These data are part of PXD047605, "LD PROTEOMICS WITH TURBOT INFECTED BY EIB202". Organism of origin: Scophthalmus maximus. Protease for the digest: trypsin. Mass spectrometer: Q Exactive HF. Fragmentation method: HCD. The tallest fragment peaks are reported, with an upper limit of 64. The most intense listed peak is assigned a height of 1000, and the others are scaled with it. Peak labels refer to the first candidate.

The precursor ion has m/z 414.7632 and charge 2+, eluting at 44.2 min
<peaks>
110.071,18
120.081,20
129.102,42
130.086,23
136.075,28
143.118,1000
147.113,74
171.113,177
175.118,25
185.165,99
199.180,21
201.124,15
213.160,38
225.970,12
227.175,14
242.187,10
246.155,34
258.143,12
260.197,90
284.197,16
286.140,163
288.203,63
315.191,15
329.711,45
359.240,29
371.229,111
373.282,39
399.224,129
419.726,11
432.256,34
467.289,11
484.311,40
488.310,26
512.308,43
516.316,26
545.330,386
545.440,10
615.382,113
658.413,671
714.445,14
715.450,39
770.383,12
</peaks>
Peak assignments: y1 +K (147.113); y2 +I (260.197); y3 +I (373.282); y4 +D (488.310); y5 +G (545.330); y6 +I (658.413); y6^2 (329.711); b2 +GI (171.113); b3 +I (284.197); y1-H2O (129.102); y1-NH3 (130.086); y2-H2O (242.187); a2 (143.118); internal II-CO (199.180); internal II (227.175); internal IGD (286.140); internal IIGD (399.224)
Best hit: GIIGDIIK (near certain, 99%)
PTMs: none | Chemical formula: C38H69N9O11 | Error: +0.2 ppm | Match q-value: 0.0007 | Neutral mass: 827.512 Da | Order not fixed by the main ion series: G1-I2